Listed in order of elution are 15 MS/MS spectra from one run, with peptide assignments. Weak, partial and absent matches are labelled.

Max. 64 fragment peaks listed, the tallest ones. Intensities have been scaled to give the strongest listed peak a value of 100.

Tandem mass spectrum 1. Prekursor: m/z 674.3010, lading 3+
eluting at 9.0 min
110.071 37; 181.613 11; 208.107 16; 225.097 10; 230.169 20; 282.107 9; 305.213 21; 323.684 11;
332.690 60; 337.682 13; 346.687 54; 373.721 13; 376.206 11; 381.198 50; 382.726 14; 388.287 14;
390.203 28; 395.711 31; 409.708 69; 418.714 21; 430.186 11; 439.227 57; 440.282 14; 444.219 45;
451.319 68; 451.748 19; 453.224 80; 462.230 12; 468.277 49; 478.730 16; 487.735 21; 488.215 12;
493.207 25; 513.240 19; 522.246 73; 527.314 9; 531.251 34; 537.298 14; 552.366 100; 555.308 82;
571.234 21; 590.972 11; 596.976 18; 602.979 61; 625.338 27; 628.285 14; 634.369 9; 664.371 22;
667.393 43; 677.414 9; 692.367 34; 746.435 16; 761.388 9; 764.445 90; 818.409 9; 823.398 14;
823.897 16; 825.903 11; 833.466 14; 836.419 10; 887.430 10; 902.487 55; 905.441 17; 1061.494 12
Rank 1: (+304.21)-YSHSGS(+79.97)SS(+79.97)PDTK(+304.21)
Assignment confidence: less likely, 35%
Alternative assignments: (+304.21)-YSHS(+79.97)GSSS(+79.97)PDTK(+304.21) - less likely, 30%; (+304.21)-YSHSGSS(+79.97)S(+79.97)PDTK(+304.21) - less likely, 25%
Localization is not certain.
What each peak is for the first candidate: 451.319 y1, 552.366 y2, 667.393 y3, 764.445 y4, 382.726 y4++, 468.277 b1, 555.308 b2, 692.367 b3, 346.687 b3++, 390.203 b4++, 836.419 b5, 418.714 b5++, 746.435 y4-H2O, 373.721 y4-H2O++, 833.466 y5-H3PO4, 537.298 b2-H2O, 337.682 b3-H2O++, 761.388 b4-H2O, 381.198 b4-H2O++, 818.409 b5-H2O, 409.708 b5-H2O++, 905.441 b6-H3PO4, 453.224 b6-H3PO4++, 493.207 b6-H2O++, 440.282 a1, 527.314 a2, 664.371 a3, 225.097 int SH, 110.071 imm H, 305.213 whole tag

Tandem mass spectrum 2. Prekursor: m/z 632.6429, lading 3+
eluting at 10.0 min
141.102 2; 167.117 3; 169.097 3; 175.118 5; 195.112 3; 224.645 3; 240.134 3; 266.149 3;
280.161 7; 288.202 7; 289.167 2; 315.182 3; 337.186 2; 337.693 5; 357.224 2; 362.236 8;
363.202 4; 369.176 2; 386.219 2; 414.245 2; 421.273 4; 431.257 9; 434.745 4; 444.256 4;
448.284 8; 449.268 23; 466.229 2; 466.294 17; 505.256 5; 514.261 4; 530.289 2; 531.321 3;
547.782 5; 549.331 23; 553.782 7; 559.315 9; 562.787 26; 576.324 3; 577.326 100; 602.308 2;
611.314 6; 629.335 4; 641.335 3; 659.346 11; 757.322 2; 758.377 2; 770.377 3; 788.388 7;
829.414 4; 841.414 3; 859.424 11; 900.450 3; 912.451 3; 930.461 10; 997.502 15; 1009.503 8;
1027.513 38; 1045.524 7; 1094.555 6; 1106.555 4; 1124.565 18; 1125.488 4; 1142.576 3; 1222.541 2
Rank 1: (+304.21)-GSQPPPAAESQSS(+79.97)LR
Assignment confidence: more likely than not, 75%
Alternative assignments: (+304.21)-GSQPPPAAESQS(+79.97)SLR - less likely, 20%; (+304.21)-GSQPPPAAES(+79.97)QSSLR - less likely, 5%
Localization is not certain.
What each peak is for the first candidate: 175.118 y1, 288.202 y2, 757.322 y6, 1125.488 y10, 1222.541 y11, 362.236 b1, 449.268 b2, 577.326 b3, 357.224 y3-H3PO4, 444.256 y4-H3PO4, 659.346 y6-H3PO4, 788.388 y7-H3PO4, 859.424 y8-H3PO4, 930.461 y9-H3PO4, 1027.513 y10-H3PO4, 514.261 y10-H3PO4++, 1124.565 y11-H3PO4, 562.787 y11-H3PO4++, 611.314 y12-H3PO4++, 431.257 b2-H2O, 559.315 b3-H2O, 421.273 a2, 549.331 a3, 141.102 int PA-CO, 167.117 int PP-CO, 169.097 int PA, 195.112 int PP, 240.134 int PAA, 266.149 int PPA, 337.186 int PPAA, 363.202 int PPPA, 369.176 int PAAE, 466.229 int PPAAE

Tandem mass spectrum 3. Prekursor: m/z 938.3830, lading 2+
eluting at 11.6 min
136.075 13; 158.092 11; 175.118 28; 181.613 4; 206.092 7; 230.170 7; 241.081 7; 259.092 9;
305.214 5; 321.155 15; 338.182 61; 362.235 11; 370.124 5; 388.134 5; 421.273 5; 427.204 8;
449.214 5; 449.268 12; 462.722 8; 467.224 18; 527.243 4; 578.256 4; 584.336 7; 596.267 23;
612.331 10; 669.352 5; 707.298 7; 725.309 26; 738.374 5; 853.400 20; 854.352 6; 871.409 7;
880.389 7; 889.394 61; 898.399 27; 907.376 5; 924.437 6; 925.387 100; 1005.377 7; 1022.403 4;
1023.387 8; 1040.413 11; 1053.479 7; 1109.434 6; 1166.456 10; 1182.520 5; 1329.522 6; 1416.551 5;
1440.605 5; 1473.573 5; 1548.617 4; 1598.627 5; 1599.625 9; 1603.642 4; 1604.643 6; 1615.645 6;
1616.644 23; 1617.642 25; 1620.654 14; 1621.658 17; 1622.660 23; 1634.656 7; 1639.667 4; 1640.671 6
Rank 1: (+304.21)-GSYGS(+79.97)DAEEEEYR
Assignment confidence: almost certain, 99%
Alternative assignments: none
Mass error: -0.9 ppm
Explained intensity: 69%
What each peak is: 175.118 y1, 338.182 y2, 467.224 y3, 596.267 y4, 725.309 y5, 854.352 y6, 925.387 y7, 1040.413 y8, 362.235 b1, 449.268 b2, 612.331 b3, 669.352 b4, 158.092 y1-NH3, 321.155 y2-NH3, 449.214 y3-H2O, 578.256 y4-H2O, 707.298 y5-H2O, 907.376 y7-H2O, 1023.387 y8-NH3, 1109.434 y9-H3PO4, 1166.456 y10-H3PO4, 1329.522 y11-H3PO4, 1416.551 y12-H3PO4, 738.374 b5-H3PO4, 853.400 b6-H3PO4, 924.437 b7-H3PO4, 1053.479 b8-H3PO4, 1182.520 b9-H3PO4, 1440.605 b11-H3PO4, 421.273 a2, 584.336 a3, 889.394 precursor-H3PO4++, 241.081 int EE-H2O, 259.092 int EE, 370.124 int EEE-H2O, 388.134 int EEE, 136.075 imm Y, 305.214 whole tag

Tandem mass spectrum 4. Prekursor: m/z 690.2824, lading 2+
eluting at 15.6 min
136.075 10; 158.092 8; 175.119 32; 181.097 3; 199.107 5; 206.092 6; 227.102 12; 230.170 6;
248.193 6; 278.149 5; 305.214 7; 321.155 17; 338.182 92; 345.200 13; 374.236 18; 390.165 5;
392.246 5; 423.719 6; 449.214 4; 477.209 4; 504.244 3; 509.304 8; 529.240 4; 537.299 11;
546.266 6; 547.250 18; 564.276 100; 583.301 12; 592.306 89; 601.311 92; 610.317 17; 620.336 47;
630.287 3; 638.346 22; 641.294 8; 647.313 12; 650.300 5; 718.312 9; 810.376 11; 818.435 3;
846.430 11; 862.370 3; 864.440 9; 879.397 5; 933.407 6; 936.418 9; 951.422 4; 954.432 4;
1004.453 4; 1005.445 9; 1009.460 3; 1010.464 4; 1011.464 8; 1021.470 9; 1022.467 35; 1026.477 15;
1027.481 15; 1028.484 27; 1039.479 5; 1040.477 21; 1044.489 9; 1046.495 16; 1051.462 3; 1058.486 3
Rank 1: (+304.21)-S(+79.97)YT(+79.97)PEYR
Assignment confidence: almost certain, 98%
Alternative assignments: none
Mass error: -2.1 ppm
Explained intensity: 36%
What each peak is: 175.119 y1, 338.182 y2, 564.276 y4, 158.092 y1-NH3, 321.155 y2-NH3, 449.214 y3-H2O, 546.266 y4-H2O, 547.250 y4-NH3, 647.313 y5-H3PO4, 810.376 y6-H3PO4, 537.299 b2-H3PO4, 718.312 b3-H3PO4, 641.294 precursor-H3PO4++, 390.165 int PEY, 136.075 imm Y, 305.214 whole tag

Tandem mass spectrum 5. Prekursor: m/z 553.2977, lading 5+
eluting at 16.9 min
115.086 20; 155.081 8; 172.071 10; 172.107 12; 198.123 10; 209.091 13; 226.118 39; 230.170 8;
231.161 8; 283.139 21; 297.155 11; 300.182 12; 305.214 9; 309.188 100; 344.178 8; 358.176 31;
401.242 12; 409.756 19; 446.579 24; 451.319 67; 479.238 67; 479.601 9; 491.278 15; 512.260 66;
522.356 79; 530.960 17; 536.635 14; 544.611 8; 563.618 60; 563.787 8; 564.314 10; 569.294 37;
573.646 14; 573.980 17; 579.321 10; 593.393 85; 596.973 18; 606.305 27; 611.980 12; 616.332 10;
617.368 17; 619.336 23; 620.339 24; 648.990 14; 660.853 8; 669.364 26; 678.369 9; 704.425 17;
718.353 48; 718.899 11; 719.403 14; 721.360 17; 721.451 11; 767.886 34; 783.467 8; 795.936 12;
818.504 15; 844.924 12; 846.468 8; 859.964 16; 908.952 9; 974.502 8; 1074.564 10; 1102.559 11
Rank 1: (+304.21)-RSS(+79.97)PSARPPDVPGQQPQAAK(+304.21)
Assignment confidence: highly likely, 85%
Alternative assignments: (+304.21)-RS(+79.97)SPSARPPDVPGQQPQAAK(+304.21) - less likely, 10%
Localization is not certain.
Mass error: -0.0 ppm
Explained intensity: 71%
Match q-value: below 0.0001
What each peak is for the first candidate: 451.319 y1, 522.356 y2, 593.393 y3, 721.451 y4, 818.504 y5, 409.756 y5++, 231.161 b1++, 358.176 b3++, 563.787 b7++, 718.353 b10++, 479.238 b10+++, 767.886 b11++, 512.260 b11+++, 544.611 b12+++, 844.924 b13++, 563.618 b13+++, 908.952 b14++, 606.305 b14+++, 648.990 b15+++, 704.425 y4-NH3, 401.242 y5-NH3++, 617.368 b3-H3PO4, 309.188 b3-H3PO4++, 669.364 b10-H3PO4++, 718.899 b11-H3PO4++, 795.936 b13-H3PO4++, 859.964 b14-H3PO4++, 155.081 int PG, 198.123 int QP-CO, 226.118 int QP, 283.139 int PGQ, 297.155 int PQA, 305.214 whole tag, 719.403 b11-H3PO4++ M+1

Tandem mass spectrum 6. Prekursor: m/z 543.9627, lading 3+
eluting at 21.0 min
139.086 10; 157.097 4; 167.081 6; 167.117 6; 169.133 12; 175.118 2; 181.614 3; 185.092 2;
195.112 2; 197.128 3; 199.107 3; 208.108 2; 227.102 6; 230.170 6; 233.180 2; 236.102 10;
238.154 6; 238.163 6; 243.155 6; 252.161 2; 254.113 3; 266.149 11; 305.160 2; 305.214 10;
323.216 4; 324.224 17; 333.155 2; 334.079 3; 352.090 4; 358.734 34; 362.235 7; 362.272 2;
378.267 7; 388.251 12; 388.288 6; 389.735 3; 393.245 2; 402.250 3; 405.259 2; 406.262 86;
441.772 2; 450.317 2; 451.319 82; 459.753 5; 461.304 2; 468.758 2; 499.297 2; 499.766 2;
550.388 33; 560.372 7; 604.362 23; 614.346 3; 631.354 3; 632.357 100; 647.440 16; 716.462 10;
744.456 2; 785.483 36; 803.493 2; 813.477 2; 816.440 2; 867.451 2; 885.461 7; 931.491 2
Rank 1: (+304.21)-TPEPSS(+79.97)PVK(+304.21)
Assignment confidence: almost certain, 99%
Alternative assignments: none
Mass error: -0.6 ppm
Explained intensity: 72%
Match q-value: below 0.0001
What each peak is: 451.319 y1, 550.388 y2, 647.440 y3, 324.224 y3++, 499.766 y6++, 406.262 b1, 632.357 b3, 816.440 b5, 716.462 y4-H3PO4, 358.734 y4-H3PO4++, 803.493 y5-H3PO4, 402.250 y5-H3PO4++, 614.346 b3-H2O, 885.461 b6-H3PO4, 378.267 a1, 604.362 a3, 157.097 int PS-CO, 167.081 int PS-H2O, 169.133 int PV-CO, 185.092 int PS, 197.128 int PV, 199.107 int PE-CO, 227.102 int PE, 334.079 int PSS(+79.97)-H2O, 352.090 int PSS(+79.97), 305.214 whole tag

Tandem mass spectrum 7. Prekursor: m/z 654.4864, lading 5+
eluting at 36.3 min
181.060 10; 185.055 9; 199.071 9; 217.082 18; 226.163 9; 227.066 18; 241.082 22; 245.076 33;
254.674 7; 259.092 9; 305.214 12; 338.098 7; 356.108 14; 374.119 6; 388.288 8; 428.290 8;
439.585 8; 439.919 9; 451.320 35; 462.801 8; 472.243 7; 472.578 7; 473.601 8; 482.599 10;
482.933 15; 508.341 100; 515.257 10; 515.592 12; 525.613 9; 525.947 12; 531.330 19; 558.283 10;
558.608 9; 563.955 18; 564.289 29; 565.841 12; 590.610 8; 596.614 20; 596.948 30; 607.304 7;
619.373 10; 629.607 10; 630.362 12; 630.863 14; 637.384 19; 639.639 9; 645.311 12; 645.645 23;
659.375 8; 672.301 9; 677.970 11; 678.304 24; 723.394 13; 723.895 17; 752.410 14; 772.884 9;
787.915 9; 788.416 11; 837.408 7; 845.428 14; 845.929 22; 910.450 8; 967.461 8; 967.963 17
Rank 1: (+304.21)-RLPALS(+79.97)HS(+79.97)EGEEDEDEEEDEGK(+304.21)
Assignment confidence: highly likely, 90%
Alternative assignments: none
Mass error: -1.1 ppm
Explained intensity: 28%
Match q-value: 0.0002
What each peak is: 451.320 y1, 226.163 y1++, 508.341 y2, 254.674 y2++, 637.384 y3, 752.410 y4, 428.290 b5++, 619.373 y3-H2O, 462.801 b6-H3PO4++, 531.330 b7-H3PO4++, 356.108 int EED-H2O, 374.119 int EED, 305.214 whole tag

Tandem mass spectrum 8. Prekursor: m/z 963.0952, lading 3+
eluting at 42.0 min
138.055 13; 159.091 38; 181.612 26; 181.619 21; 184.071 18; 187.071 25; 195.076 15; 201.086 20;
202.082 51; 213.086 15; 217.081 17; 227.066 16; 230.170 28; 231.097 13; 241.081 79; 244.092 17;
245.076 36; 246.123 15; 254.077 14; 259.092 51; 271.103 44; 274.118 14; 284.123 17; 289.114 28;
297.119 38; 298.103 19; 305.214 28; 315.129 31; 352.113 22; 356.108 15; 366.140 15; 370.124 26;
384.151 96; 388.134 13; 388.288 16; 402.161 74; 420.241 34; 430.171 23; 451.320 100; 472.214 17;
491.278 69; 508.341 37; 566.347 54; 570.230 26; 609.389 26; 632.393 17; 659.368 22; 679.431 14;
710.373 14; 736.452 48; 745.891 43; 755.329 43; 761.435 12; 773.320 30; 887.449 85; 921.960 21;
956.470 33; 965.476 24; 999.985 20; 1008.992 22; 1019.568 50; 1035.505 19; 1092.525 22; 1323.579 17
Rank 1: (+42.01)-ASNSWNASSS(+79.97)PGEAREDGPEGLDK(+304.21)
Assignment confidence: almost certain, 98%
Alternative assignments: none
Mass error: +0.3 ppm
Explained intensity: 60%
What each peak is: 451.320 y1, 566.347 y2, 679.431 y3, 736.452 y4, 1019.568 y7, 710.373 y10++, 745.891 y11++, 887.449 y14++, 201.086 b2, 315.129 b3, 402.161 b4, 773.320 b7, 921.960 y15-H3PO4++, 965.476 y16-H3PO4++, 1008.992 y17-H3PO4++, 297.119 b3-H2O, 298.103 b3-NH3, 384.151 b4-H2O, 570.230 b5-H2O, 184.071 int SN-H2O, 187.071 int GE, 202.082 int SN, 217.081 int ED-CO, 227.066 int ED-H2O, 245.076 int ED, 246.123 int SW-CO, 271.103 int SNS-H2O, 274.118 int SW, 284.123 int PGE, 289.114 int SNS, 472.214 int ARED, 159.091 imm W, 305.214 whole tag

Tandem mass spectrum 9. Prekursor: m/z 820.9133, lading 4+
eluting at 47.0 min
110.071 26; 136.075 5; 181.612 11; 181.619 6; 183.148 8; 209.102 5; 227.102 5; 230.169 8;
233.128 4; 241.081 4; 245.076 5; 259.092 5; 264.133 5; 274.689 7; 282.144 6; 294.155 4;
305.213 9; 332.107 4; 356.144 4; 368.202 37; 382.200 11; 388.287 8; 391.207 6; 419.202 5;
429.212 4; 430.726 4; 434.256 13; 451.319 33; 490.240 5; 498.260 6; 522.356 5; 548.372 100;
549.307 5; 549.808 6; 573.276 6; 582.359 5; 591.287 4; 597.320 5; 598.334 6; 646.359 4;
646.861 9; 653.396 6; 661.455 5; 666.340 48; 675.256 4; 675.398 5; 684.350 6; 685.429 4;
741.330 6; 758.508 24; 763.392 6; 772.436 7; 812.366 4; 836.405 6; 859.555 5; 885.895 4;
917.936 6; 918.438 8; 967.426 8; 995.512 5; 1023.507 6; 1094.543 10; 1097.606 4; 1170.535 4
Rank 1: (+304.21)-EYS(+79.97)PPYAPSHQQYPPSHATPLPK(+304.21)
Assignment confidence: almost certain, 98%
Alternative assignments: none
Mass error: -0.3 ppm
Explained intensity: 60%
What each peak is: 451.319 y1, 548.372 y2, 274.689 y2++, 661.455 y3, 758.508 y4, 859.555 y5, 434.256 b1, 597.320 b2, 666.340 b3-H3PO4, 763.392 b4-H3PO4, 1023.507 b6-H3PO4, 1094.543 b7-H3PO4, 812.366 b11-H2O++, 836.405 b12-H3PO4++, 917.936 b13-H3PO4++, 209.102 int HA, 264.133 int PPS-H2O, 282.144 int PPS, 419.202 int PPSH, 429.212 int PPYA, 490.240 int PPSHA, 591.287 int PPSHAT, 741.330 int PSHQQY, 110.071 imm H, 136.075 imm Y, 305.213 whole tag, 918.438 b13-H3PO4++ M+1

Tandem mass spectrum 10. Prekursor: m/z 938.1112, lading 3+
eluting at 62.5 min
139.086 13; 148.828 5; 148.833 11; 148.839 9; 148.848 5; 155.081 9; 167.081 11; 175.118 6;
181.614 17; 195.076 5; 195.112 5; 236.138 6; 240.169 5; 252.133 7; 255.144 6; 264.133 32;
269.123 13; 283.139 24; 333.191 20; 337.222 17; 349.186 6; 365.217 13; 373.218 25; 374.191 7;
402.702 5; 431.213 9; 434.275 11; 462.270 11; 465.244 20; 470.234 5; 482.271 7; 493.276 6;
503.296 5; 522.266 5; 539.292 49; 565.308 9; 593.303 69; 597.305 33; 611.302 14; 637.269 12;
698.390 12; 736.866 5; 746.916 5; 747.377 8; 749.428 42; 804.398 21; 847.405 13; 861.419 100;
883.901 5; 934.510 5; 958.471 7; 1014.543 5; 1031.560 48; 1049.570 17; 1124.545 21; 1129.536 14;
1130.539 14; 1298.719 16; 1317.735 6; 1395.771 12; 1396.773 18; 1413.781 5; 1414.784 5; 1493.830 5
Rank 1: (+304.21)-C(+57.02)QPGGGPPS(+79.97)PPPGIPGQPLPS(+79.97)PTR
Assignment confidence: almost certain, 99%
Alternative assignments: none
Mass error: -0.8 ppm
Explained intensity: 67%
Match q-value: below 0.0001
What each peak is: 175.118 y1, 373.218 y3, 637.269 y5, 847.405 y7, 1129.536 y10, 465.244 b1, 593.303 b2, 747.377 b4, 804.398 b5, 861.419 b6, 958.471 b7, 539.292 y5-H3PO4, 749.428 y7-H3PO4, 934.510 y9-H3PO4, 1031.560 y10-H3PO4, 1298.719 y13-H3PO4, 1395.771 y14-H3PO4, 698.390 y14-H3PO4++, 746.916 y15-H3PO4++, 1124.545 b9-H3PO4, 565.308 a2, 155.081 int PG, 195.112 int PP, 252.133 int GPP, 269.123 int PGGG, 283.139 int QPG, 349.186 int PPPG, 365.217 int PPGI, 462.270 int PPPGI, 493.276 int PGQPL, 1130.539 y10 M+1, 1396.773 y14-H3PO4 M+1

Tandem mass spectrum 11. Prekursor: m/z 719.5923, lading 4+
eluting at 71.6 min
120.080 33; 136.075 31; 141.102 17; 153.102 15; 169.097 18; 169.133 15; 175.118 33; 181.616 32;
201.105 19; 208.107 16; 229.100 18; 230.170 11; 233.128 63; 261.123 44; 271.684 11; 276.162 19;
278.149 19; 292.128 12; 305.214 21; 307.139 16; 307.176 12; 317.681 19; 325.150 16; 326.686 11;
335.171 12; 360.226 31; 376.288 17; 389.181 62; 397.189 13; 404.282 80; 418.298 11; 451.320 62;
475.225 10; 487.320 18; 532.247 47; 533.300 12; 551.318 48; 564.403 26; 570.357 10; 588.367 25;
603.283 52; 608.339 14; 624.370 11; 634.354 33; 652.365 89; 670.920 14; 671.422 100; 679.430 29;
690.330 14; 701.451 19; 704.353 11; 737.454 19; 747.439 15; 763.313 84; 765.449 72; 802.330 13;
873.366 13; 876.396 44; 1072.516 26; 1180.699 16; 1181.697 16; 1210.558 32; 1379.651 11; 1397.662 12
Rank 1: (+304.21)-VM(+15.99)TIPYQPMPASS(+79.97)PVIC(+57.02)AGGQDR
Assignment confidence: about even, 55%
Alternative assignments: (+304.21)-VM(+15.99)TIPY(+79.97)QPMPASSPVIC(+57.02)AGGQDR - less likely, 25%; (+304.21)-VM(+15.99)TIPYQPMPAS(+79.97)SPVIC(+57.02)AGGQDR - less likely, 15%
Localization is not certain.
What each peak is for the first candidate: 175.118 y1, 475.225 y4, 532.247 y5, 603.283 y6, 763.313 y7, 876.396 y8, 1072.516 y10, 404.282 b1, 551.318 b2, 652.365 b3, 765.449 b4, 487.320 b2-CH4SO, 588.367 b3-CH4SO, 634.354 b3-H2O, 701.451 b4-CH4SO, 747.439 b4-H2O, 376.288 a1, 624.370 a3, 737.454 a4, 389.181 int PYQ, 397.189 int PMPA, 136.075 imm Y, 305.214 whole tag

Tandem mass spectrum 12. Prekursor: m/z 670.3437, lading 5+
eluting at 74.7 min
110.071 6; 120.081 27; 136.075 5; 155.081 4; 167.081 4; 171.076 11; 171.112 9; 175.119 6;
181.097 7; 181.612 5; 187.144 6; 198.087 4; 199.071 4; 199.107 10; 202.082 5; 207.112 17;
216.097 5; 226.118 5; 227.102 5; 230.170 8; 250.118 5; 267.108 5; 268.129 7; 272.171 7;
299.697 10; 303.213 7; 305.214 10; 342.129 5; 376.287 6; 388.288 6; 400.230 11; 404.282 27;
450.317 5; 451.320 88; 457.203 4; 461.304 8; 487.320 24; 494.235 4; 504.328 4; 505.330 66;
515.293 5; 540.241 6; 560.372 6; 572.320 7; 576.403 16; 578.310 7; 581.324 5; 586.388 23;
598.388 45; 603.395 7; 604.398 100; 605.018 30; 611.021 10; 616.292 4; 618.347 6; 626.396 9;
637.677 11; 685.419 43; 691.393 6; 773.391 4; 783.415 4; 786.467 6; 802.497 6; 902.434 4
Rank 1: (+304.21)-VTVPTSGNTIES(+79.97)PLHENISNSTSFK(+304.21)
Assignment confidence: less likely, 35%
Alternative assignments: (+304.21)-VTVPTS(+79.97)GNTIESPLHENISNSTSFK(+304.21) - less likely, 20%; (+304.21)-VTVPTSGNTIESPLHENIS(+79.97)NSTSFK(+304.21) - less likely, 15%; (+304.21)-VTVPTSGNTIESPLHENISNS(+79.97)TSFK(+304.21) - less likely, 10%
Localization is not certain.
What each peak is for the first candidate: 451.320 y1, 598.388 y2, 299.697 y2++, 685.419 y3, 786.467 y4, 404.282 b1, 505.330 b2, 604.398 b3, 802.497 b5, 487.320 b2-H2O, 586.388 b3-H2O, 376.287 a1, 576.403 a3, 171.112 int PT-CO, 181.097 int PT-H2O, 198.087 int NT-H2O, 199.107 int PT, 202.082 int SN, 216.097 int NT, 267.108 int HE, 457.203 int PTSGN, 494.235 int LHEN, 110.071 imm H, 120.081 imm F, 305.214 whole tag

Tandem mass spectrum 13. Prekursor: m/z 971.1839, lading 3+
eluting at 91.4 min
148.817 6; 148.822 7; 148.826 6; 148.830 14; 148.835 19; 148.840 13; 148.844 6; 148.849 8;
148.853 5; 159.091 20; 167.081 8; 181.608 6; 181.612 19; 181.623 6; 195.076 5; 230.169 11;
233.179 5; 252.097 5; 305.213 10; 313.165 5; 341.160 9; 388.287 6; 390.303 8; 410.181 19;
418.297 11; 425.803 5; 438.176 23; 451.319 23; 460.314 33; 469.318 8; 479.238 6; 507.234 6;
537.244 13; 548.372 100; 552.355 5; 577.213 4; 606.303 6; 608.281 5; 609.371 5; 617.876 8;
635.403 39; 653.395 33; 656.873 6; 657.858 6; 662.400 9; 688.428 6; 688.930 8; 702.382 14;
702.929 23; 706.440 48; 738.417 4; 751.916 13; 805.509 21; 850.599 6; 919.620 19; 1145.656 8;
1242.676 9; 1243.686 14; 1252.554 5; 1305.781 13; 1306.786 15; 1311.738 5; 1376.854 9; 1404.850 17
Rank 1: (+304.21)-LK(+304.21)S(+79.97)PSMAVPS(+79.97)PGWVASPK(+304.21)
Assignment confidence: highly likely, 95%
Alternative assignments: (+304.21)-LK(+304.21)SPS(+79.97)MAVPS(+79.97)PGWVASPK(+304.21) - less likely, 5%
Localization is not certain.
Mass error: -0.1 ppm
Explained intensity: 62%
What each peak is for the first candidate: 451.319 y1, 548.372 y2, 635.403 y3, 706.440 y4, 805.509 y5, 1145.656 y8, 418.297 b1, 850.599 b2, 425.803 b2++, 702.382 b7++, 751.916 b8++, 688.428 y4-H2O, 1311.738 y10-H3PO4, 919.620 b3-H3PO4, 460.314 b3-H3PO4++, 552.355 b5-H3PO4++, 617.876 b6-H3PO4++, 657.858 b6-H2O++, 1305.781 b7-H3PO4, 653.395 b7-H3PO4++, 1404.850 b8-H3PO4, 702.929 b8-H3PO4++, 390.303 a1, 341.160 int PGW, 159.091 imm W, 305.213 whole tag, 1306.786 b7-H3PO4 M+1

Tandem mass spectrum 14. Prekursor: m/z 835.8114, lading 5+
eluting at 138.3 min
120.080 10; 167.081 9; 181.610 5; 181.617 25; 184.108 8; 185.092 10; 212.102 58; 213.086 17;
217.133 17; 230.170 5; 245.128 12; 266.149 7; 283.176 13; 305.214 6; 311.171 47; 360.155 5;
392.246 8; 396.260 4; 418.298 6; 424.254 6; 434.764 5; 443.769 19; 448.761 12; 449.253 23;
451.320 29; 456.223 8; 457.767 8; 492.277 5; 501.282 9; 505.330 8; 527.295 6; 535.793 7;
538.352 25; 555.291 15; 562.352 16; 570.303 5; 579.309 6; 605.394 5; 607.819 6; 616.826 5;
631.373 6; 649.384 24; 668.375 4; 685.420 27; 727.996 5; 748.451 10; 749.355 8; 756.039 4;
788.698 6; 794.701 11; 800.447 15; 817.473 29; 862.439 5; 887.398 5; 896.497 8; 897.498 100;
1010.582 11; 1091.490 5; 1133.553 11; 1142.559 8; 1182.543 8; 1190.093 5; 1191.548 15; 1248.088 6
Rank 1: (+304.21)-SLGSVS(+79.97)PSSSGFSS(+79.97)PHSGSTISIPFPNVLPDFSK(+304.21)
Assignment confidence: about even, 40%
Alternative assignments: (+304.21)-SLGSVS(+79.97)PSSSGFSSPHS(+79.97)GSTISIPFPNVLPDFSK(+304.21) - less likely, 10%; (+304.21)-SLGSVS(+79.97)PSSSGFSSPHSGS(+79.97)TISIPFPNVLPDFSK(+304.21) - less likely, 10%; (+304.21)-SLGSVS(+79.97)PSSSGFS(+79.97)SPHSGSTISIPFPNVLPDFSK(+304.21) - less likely, 10%
Localization is not certain.
What each peak is for the first candidate: 451.320 y1, 538.352 y2, 685.420 y3, 800.447 y4, 897.498 y5, 449.253 y5++, 1010.582 y6, 392.246 b1, 505.330 b2, 562.352 b3, 649.384 b4, 748.451 b5, 631.373 b4-H2O, 817.473 b6-H3PO4, 167.081 int PS-H2O, 184.108 int PN-CO, 185.092 int PS, 212.102 int PN, 213.086 int PD, 217.133 int PF-CO, 245.128 int PF, 311.171 int PNV, 360.155 int PDF, 424.254 int PNVL, 456.223 int PFPN, 555.291 int PFPNV, 668.375 int PFPNVL, 120.080 imm F, 305.214 whole tag

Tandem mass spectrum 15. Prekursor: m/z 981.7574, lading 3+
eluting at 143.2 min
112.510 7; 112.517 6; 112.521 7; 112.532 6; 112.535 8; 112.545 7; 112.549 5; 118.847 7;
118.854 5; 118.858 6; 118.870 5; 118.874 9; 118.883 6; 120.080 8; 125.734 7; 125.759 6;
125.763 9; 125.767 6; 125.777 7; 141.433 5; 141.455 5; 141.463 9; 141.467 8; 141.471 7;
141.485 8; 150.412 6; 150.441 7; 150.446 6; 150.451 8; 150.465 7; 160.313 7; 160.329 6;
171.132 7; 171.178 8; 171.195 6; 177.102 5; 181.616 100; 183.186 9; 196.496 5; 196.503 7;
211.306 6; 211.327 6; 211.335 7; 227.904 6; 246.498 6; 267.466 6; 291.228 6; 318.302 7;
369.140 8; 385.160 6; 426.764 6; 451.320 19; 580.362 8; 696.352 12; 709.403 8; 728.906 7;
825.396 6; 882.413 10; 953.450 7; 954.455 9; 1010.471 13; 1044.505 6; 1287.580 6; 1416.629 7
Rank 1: (+304.21)-FEDEGAGFEES(+79.97)SETGDYEEK(+304.21)
Assignment confidence: less likely, 35%
Alternative assignments: (+304.21)-FEDEGAGFEESS(+79.97)ETGDYEEK(+304.21) - less likely, 30%; (+304.21)-FEDEGAGFEESSET(+79.97)GDYEEK(+304.21) - less likely, 15%; (+304.21)-FEDEGAGFEESSETGDY(+79.97)EEK(+304.21) - less likely, 5%
Localization is not certain.
What each peak is for the first candidate: 451.320 y1, 580.362 y2, 709.403 y3, 1044.505 y6, 696.352 b3, 825.396 b4, 882.413 b5, 953.450 b6, 1010.471 b7, 120.080 imm F

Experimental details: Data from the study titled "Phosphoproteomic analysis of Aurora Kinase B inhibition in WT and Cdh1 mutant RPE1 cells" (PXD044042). Taxon: Homo sapiens. Conditions of this sample: strain: RPE1; material: cells; tmt mix: wild type and Cdh1 mutant, barasertib and untreated. Protease: trypsin. Fragment spectra were generated by HCD and measured on Orbitrap Eclipse.